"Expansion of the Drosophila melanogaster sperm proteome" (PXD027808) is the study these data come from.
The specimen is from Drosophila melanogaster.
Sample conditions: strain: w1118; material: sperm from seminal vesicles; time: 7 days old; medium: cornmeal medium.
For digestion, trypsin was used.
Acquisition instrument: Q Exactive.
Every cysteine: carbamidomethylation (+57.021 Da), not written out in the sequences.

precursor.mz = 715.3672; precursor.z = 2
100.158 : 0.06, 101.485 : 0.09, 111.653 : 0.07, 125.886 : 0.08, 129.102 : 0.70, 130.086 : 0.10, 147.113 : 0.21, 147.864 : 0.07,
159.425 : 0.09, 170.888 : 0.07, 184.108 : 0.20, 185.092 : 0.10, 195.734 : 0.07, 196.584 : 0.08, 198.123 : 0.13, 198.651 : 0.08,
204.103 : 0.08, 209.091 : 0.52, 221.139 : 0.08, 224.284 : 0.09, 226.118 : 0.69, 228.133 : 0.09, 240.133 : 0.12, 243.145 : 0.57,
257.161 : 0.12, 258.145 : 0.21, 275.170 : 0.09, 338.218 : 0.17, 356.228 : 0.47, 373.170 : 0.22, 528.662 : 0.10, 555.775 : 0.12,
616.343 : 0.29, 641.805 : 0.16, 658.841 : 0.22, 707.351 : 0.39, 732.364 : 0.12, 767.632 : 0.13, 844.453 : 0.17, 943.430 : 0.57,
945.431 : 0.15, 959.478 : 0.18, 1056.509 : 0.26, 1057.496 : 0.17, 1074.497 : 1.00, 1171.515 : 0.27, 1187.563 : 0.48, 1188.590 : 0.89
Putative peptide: NKLDDLDNQVQK
Conf.: firm, 99%
PTMs: none; Chemical formula: C59H100N18O23; Calculated monoisotopic mass: 1428.7209 Da; Precursor error: -0.7 ppm; Intensity explained: 48%; Bond coverage: 8 of 11; Measured neutral mass: 1428.720 Da
Peaks accounted for:
* 1074.50 = y9
* 129.10 = y1-18
* 226.12 = b2-17
* 243.15 = b2
* 356.23 = b3
* 616.34 = y5
* 1056.51 = b9
* 258.15 = y2-17
* 147.11 = y1
* 959.48 = y8
* 1057.50 = y9-17
* 844.45 = y7
* 338.22 = b3-18
* 257.16 = y2-18
* 130.09 = y1-17
* 275.17 = y2
* 228.13 = int QV